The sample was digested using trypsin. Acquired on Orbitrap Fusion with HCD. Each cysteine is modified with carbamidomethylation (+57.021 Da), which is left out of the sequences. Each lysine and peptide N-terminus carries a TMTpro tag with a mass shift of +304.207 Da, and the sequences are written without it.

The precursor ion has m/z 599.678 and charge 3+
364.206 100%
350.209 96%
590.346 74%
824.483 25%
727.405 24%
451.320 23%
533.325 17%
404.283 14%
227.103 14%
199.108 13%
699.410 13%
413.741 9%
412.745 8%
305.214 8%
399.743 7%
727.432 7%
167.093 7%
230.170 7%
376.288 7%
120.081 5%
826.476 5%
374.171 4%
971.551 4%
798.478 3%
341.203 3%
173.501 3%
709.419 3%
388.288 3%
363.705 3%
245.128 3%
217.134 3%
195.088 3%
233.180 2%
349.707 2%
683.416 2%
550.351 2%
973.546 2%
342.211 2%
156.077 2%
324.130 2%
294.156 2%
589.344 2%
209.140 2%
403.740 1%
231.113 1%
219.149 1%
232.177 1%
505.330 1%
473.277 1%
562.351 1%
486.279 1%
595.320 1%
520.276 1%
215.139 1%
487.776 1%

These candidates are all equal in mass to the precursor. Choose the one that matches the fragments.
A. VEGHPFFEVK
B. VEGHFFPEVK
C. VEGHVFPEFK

C, which is VEGHVFPEFK.

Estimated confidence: almost certain, 99%
Fragment matches: 120.081 (immonium F), 167.093 (GH-CO internal), 195.088 (GH internal), 199.108 (PE-CO internal), 217.134 (FP-CO internal), 227.103 (PE internal), 245.128 (FP internal), 294.156 (GHV internal), 305.214 (tag ion), 324.130 (EGH internal), 364.206 (b4++), 374.171 (FPE internal), 376.288 (a1+), 403.740 (y4-H2O++), 404.283 (b1+), 412.745 (y4++), 413.741 (b5++), 451.320 (y1+), 486.279 (y5++), 505.330 (a2+), 533.325 (b2+), 562.351 (a3+), 590.346 (b3+), 699.410 (a4+), 709.419 (y3-H2O+), 727.405 (b4+), 727.432 (y3+), 798.478 (a5+), 824.483 (y4+), 826.476 (b5+), 971.551 (y5+), 973.546 (b6+)